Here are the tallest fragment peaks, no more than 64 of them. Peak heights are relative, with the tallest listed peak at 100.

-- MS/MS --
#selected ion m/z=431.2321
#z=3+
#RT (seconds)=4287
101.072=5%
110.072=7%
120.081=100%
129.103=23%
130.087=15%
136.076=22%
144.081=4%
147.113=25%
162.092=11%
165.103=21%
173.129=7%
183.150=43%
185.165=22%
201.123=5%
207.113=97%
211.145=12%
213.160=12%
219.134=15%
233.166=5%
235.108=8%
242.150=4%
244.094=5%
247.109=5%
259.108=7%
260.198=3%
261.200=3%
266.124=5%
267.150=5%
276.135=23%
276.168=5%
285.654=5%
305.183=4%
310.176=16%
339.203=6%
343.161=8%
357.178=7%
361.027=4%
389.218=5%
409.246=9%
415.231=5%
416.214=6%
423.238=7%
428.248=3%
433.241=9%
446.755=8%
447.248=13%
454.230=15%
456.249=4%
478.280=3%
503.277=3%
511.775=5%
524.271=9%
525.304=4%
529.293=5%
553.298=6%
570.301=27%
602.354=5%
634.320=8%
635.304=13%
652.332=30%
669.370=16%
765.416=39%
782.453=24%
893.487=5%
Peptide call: SFFQLVHQGTK (almost certain)
Formula: C60H90N16O16
Monoisotopic mass: 1290.6721 Da
Matched intensity: 56%
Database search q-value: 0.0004
Precursor neutral mass: 1290.674 Da
Explained peaks: immonium Q = 101.072 | immonium H = 110.072 | immonium F = 120.081 | y1-H2O = 129.103 | y1-NH3 = 130.087 | y1 = 147.113 | int. LV-CO = 185.165 | a2 = 207.113 | int. LV = 213.160 | b2 = 235.108 | int. QL = 242.150 | int. HQ = 266.124 | int. FQ = 276.135 | y5 2+ = 285.654 | y3 = 305.183 | int. FQL = 389.218 | y4-H2O = 415.231 | y4-NH3 = 416.214 | y4 = 433.241 | y8-H2O 2+ = 446.755 | y8-NH3 2+ = 447.248 | int. QLVH = 478.280 | y9 2+ = 529.293 | y5 = 570.301 | y6 = 669.370 | y7 = 782.453 | y8-NH3 = 893.487

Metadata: enzyme=trypsin. Frag. method: HCD.